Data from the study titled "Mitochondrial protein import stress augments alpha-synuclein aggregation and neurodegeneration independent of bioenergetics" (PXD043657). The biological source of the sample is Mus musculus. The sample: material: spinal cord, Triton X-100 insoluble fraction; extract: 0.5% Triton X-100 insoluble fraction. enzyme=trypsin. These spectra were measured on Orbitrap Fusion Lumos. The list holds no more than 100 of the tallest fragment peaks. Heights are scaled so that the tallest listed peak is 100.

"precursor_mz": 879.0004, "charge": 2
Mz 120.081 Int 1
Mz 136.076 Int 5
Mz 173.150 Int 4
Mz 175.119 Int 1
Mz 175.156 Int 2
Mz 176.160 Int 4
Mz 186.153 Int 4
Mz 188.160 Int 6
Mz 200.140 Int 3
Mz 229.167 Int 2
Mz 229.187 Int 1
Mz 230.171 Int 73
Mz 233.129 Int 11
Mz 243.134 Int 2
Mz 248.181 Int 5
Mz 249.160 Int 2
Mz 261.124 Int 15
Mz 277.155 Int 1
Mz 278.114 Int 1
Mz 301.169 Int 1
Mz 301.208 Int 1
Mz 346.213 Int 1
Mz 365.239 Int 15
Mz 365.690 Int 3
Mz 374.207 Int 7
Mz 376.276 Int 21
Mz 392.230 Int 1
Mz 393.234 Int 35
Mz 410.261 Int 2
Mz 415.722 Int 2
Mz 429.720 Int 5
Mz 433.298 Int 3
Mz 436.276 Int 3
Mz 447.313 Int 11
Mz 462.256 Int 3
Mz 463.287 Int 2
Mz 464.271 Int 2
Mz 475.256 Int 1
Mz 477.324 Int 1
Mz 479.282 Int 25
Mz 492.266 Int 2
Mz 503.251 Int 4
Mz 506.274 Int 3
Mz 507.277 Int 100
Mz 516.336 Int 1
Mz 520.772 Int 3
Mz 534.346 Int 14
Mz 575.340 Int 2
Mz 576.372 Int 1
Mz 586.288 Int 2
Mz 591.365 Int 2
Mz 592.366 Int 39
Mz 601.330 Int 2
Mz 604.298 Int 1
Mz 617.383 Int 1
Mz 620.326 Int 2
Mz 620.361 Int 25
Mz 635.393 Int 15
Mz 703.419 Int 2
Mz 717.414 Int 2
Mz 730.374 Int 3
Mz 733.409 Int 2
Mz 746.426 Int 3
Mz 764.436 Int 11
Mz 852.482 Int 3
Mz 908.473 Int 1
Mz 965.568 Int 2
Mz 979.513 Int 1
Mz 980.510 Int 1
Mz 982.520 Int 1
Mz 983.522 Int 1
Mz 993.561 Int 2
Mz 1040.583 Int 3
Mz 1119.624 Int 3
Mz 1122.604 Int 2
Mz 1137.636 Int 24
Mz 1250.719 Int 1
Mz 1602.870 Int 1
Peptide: [TMT6plex]-YNIPYIETSAK[TMT6plex] (confidence 0.99)
Mods: a TMT 6/10/11-plex tag on the N-terminus and a TMT 6/10/11-plex tag on K11; Molecular formula: C76[13C]8H131N15[15N]2O23; Calculated monoisotopic mass: 1755.9813 Da; Precursor mass error: +2.8 ppm; Share of listed intensity explained: 83%; Backbone bonds with an ion: 9 of 10; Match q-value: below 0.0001; Protein: Ras-related protein M-Ras (Mras, O08989); Position in protein: 148-158; Precursor neutral mass: 1755.986 Da; Residues the ladder does not order: Y5-I6
Fragment ions: 136.076 imm Y, 230.171 intact tag, 233.129 internal PY-CO, 243.134 internal IE, 249.160 internal YI-CO, 261.124 internal PY, 277.155 internal YI, 365.239 a1+, 374.207 y5-NH3++, 376.276 y1+, 393.234 b1+, 447.313 y2+, 479.282 a2+, 503.251 internal PYIE, 507.277 b2+, 516.336 y3-H2O+, 534.346 y3+, 592.366 a3+, 604.298 internal PYIET, 617.383 y4-H2O+, 620.361 b3+, 635.393 y4+, 717.414 b4+, 746.426 y5-H2O+, 764.436 y5+, 965.568 a6+, 993.561 b6+, 1040.583 y7+, 1119.624 y8-H2O+, 1122.604 b7+, 1137.636 y8+, 1250.719 y9+